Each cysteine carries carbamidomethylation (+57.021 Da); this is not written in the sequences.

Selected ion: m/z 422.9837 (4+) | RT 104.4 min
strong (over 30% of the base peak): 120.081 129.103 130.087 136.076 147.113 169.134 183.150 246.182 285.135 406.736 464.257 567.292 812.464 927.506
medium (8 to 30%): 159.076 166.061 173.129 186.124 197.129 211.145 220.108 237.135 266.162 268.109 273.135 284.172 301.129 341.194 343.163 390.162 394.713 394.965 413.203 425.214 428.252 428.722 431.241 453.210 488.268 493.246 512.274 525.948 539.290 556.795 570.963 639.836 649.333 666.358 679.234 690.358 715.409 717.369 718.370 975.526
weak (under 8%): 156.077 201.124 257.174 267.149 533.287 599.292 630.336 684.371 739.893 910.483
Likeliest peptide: LPVTDVHPLSQAFHK
Confidence: 99%
Lower-ranked matches: nothing close
Molecular formula: C78H121N21O21; Monoisotopic mass: 1687.9046 Da; Matched intensity: 45%; Bond coverage: 10 of 14; From protein: ATP-binding cassette sub-family A member 6 (Abca6, Q8K441); Location: 1555-1569; Measured neutral mass: 1687.906 Da
Fragment ions:
Imm-F: 120.08
y(1)-H2O: 129.10
y(8): 927.51
y(8)(2+): 464.26
y(1): 147.11
y(1)-NH3: 130.09
a(2): 183.15
y(12)(2+): 690.36
int. PVTD: 413.20
y(2)-H2O: 266.16
b(2): 211.15
y(2): 284.17
y(11)(2+): 639.84
y(3): 431.24
int. PVTDVH: 649.33
int. TDVH: 453.21
y(6): 717.37
int. PVTDV: 512.27
y(14)(4+): 394.71
y(14)(4+) 13C: 394.97
y(14)(3+): 525.95
y(13)(2+): 739.89
y(2)-NH3: 267.15
y(5): 630.34
y(8)-NH3: 910.48

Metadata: This sample is of Mus musculus origin. The sample: material: primary hepatocytes; genotype: liver-specific Cluh knockout. Protein digestion was performed with trypsin. Recorded with HCD fragmentation (instrument: Q Exactive).